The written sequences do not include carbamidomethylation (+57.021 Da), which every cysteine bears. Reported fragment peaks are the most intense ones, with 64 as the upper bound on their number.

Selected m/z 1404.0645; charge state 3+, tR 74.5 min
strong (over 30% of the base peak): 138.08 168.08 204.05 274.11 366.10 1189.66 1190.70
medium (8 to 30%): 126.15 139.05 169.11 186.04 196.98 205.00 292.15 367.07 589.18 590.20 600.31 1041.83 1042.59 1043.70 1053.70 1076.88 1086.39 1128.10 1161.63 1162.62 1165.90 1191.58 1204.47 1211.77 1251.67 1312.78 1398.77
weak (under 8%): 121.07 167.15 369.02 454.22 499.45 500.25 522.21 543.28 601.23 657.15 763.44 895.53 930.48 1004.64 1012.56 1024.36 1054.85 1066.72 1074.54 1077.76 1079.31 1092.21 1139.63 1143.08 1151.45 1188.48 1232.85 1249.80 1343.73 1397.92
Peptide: RTVAAPSVFIFPPSDEQLKSGTASVVCLLNNFYPREAK as its M+1 isotope
ID confidence: about even, 50%
Fragment ions: y5 = 600.31, y6 = 763.44, y10 = 1251.67, y23(2+) = 1312.78, b5 = 499.45, b11 = 1189.66, b20(2+) = 1086.39, a11 = 1161.63, b10 or b19(2+) = 1042.59, precursor-H2O(3+) = 1397.92, y5 isotope = 601.23

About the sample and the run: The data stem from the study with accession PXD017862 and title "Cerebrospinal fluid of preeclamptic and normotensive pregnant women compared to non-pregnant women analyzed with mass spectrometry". The origin of the sample is Homo sapiens. CSF (1 mL) taken before anesthetic administration, centrifuged within one hour, stored at -80 °C; label-free LC-MS/MS on an Orbitrap Fusion Lumos. Experimental condition: material: cerebrospinal fluid; clinical group: non-pregnant. Protease for the digest: trypsin. The mass spectrometer used was Orbitrap Fusion Lumos, with HCD as the fragmentation method. Fragment m/z values are accurate only to about 0.5.